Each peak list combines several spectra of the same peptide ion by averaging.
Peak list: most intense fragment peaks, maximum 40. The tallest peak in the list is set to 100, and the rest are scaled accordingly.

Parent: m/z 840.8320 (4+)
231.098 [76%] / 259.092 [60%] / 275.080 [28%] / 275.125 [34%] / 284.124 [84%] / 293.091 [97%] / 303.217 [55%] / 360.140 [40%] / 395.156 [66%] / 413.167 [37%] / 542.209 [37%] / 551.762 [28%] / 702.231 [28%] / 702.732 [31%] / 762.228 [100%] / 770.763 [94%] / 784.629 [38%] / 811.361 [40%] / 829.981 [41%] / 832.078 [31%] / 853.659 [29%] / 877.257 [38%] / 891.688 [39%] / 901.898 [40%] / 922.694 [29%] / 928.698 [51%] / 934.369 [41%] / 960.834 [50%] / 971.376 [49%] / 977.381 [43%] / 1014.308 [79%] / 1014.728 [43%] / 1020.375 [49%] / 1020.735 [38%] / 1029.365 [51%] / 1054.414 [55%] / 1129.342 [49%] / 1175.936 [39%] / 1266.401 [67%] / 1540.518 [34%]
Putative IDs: {"EATEEELAHGHVHGAHDHHHDHDHDGC[Carbamidomethyl]C[Carbamidomethyl]GG": "very strong, 99%"}
PTMs: carbamidomethylation on C27 and carbamidomethylation on C28
Calculated monoisotopic mass: 3359.2990 Da
Share of listed intensity explained: 69%
Backbone bonds with an ion: 15 of 29
Protein: FKBP-type peptidyl-prolyl cis-trans isomerase SlyD (slyD, P0A9K9)
Location: 141-170
Species: Escherichia coli
Annotation:
y_3 +C[Carbamidomethyl]GG 293.09
y_7 762.23
y_8 +D 877.26
y_9 +H 1014.31
y_10 +D 1129.34
y_11 +H 1266.40
y_12^2+ +H 702.23
y_13 +H 1540.52
y_13^2+ 770.76
y_17^2+ 960.83
y_18^2+ +H 1029.37
y_21^2+ +GHV 1175.94
y_22^3+ +H 829.98
y_23^3+ +A 853.66
y_25^3+ +EL 934.37
y_26^3+ +E 977.38
y_3-18 275.08
b_3-18 284.12
b_4-18 413.17
b_5-18 542.21
b_17-18^2+ 901.90
internal TE 231.10
internal EE 259.09
internal HH 275.13
internal TEE 360.14
y_12^2+ M+1 702.73

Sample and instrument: Biological source: Escherichia coli. MS2 fragmentation method: HCD.